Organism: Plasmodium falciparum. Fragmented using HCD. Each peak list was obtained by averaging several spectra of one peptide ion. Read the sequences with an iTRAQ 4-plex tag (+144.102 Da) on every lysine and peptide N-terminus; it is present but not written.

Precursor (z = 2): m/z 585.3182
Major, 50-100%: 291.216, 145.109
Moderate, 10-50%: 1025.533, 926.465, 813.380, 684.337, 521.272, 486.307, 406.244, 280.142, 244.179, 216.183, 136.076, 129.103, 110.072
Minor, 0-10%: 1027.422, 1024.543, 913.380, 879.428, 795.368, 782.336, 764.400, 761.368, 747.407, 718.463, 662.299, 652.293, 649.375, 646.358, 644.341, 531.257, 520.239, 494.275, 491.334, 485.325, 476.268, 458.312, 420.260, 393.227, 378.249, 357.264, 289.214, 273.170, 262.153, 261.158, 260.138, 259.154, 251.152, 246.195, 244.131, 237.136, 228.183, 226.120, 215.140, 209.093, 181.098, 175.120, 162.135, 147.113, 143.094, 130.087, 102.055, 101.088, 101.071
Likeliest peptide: VIEYDDK [confident]
Molecular formula: C47[13C]6H84N10[15N]2O17
Cleavages seen: 6 of 6
Identified fragments: E immonium (102.06) | Y immonium (136.08) | intact tag (145.11) | a1 (216.18) | b1 (244.18) | y1 (291.22) | b2 (357.26) | y2 (406.24) | a3 (458.31) | b3 (486.31) | y3 (521.27) | b4 (649.38) | y4 (684.34) | b5 (764.40) | y5-H2O (795.37) | y5 (813.38) | b6 (879.43) | y6 (926.47)